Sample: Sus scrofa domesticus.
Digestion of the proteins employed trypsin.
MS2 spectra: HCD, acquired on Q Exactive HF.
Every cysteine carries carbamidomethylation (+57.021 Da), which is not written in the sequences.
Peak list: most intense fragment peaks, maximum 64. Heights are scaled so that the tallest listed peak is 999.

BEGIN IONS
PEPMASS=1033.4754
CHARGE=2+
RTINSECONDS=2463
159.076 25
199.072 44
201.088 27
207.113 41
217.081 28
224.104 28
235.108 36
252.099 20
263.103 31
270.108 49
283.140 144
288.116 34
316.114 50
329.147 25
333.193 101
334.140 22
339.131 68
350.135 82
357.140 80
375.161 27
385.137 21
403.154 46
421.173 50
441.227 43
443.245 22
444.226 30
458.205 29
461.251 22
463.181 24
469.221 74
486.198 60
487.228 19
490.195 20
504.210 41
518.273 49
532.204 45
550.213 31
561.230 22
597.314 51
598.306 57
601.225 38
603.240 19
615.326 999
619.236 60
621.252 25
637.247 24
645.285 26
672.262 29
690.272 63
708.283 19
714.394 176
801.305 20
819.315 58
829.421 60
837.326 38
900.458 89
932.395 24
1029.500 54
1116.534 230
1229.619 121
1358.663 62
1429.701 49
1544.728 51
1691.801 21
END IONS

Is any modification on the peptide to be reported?
No, none.

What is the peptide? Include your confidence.
- ESASFDAEISEADVPGQWK - 99%

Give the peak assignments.
333.193: y2 | 461.251: y3 | 518.273: y4 | 615.326: y5 | 714.394: y6 | 829.421: y7 | 900.458: y8 | 1029.500: y9 | 1116.534: y10 | 1229.619: y11 | 1358.663: y12 | 1429.701: y13 | 1544.728: y14 | 1691.801: y15 | 217.081: b2 | 288.116: b3 | 637.247: b6 | 708.283: b7 | 837.326: b8 | 444.226: y3-NH3 | 199.072: b2-H2O | 270.108: b3-H2O | 357.140: b4-H2O | 504.210: b5-H2O | 619.236: b6-H2O | 690.272: b7-H2O | 819.315: b8-H2O | 932.395: b9-H2O | 159.076: int. SA | 201.088: int. AE | 207.113: int. SF-CO | 235.108: int. SF | 263.103: int. FD | 283.140: int. PGQ | 316.114: int. DAE | 334.140: int. FDA | 350.135: int. SFD | 421.173: int. ASFD | 463.181: int. FDAE | 469.221: int. PGQW

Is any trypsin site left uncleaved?
The peptide contains none.

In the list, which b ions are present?
b2, b3, b6, b7 and b8.